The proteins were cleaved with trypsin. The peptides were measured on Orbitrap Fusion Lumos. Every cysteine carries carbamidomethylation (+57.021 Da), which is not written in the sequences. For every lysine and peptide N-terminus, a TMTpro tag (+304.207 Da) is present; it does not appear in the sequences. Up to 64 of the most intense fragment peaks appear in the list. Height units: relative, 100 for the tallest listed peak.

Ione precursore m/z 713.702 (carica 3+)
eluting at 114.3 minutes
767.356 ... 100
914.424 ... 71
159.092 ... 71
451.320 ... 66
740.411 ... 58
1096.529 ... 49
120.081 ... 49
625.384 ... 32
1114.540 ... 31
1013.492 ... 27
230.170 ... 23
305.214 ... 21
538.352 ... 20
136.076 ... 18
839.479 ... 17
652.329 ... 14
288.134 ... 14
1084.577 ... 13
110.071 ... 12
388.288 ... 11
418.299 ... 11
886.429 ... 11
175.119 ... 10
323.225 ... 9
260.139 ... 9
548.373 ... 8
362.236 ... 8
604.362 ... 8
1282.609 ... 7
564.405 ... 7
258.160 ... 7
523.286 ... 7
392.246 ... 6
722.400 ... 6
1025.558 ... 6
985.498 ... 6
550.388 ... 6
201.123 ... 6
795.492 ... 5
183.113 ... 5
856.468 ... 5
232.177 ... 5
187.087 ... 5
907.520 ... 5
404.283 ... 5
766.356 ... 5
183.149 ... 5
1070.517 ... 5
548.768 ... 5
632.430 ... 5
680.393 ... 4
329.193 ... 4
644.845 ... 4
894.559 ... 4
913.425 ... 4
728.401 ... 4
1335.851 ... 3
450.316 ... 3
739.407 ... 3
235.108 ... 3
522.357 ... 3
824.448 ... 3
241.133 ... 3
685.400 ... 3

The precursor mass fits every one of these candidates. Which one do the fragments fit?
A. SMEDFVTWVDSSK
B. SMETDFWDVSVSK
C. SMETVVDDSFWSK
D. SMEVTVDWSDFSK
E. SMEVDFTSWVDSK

Choice A, SMEDFVTWVDSSK.

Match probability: 0.99
Peak annotations: 767.356 (b4); 914.424 (b5); 159.092 (imm W); 451.320 (y1); 740.411 (y4); 1096.529 (b7-H2O); 120.081 (imm F); 625.384 (y3); 1114.540 (b7); 1013.492 (b6); 305.214 (cleaved tag); 538.352 (y2); 839.479 (y5); 652.329 (b3); 288.134 (int TW); 886.429 (a5); 260.139 (int TW-CO); 1282.609 (b8-H2O); 523.286 (b2); 392.246 (b1); 722.400 (y4-H2O); 1025.558 (y6); 985.498 (a6); 201.123 (int VT); 183.113 (int VT-H2O)